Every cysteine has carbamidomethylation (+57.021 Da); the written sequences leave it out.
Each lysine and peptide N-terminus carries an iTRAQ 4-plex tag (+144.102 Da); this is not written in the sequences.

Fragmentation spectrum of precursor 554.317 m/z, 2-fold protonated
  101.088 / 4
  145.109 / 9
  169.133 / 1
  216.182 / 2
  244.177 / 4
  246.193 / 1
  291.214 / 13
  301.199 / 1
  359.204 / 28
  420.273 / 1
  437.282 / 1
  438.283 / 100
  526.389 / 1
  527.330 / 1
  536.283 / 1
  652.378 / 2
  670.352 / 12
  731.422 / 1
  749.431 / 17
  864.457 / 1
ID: DVPTYPK [0.65] / VDPTYPK [0.15]
The order of two neighbouring residues is in doubt.
Precursor neutral mass: 1106.619 Da
Peak annotations (first sequence): 145.109 cleaved tag; 291.214 y1; 359.204 b2; 652.378 y4; 731.422 y5-H2O; 749.431 y5

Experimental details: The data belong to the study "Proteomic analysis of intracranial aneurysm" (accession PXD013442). Species: Homo sapiens. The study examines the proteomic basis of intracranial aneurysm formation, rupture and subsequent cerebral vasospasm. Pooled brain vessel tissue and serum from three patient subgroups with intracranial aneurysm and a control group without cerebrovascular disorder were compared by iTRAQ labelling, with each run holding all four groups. The sample: material: brain vessel tissue; groups in itraq mix: control and three intracranial aneurysm subgroups (pooled). The protease used was trypsin. Acquisition: HCD on LTQ Orbitrap.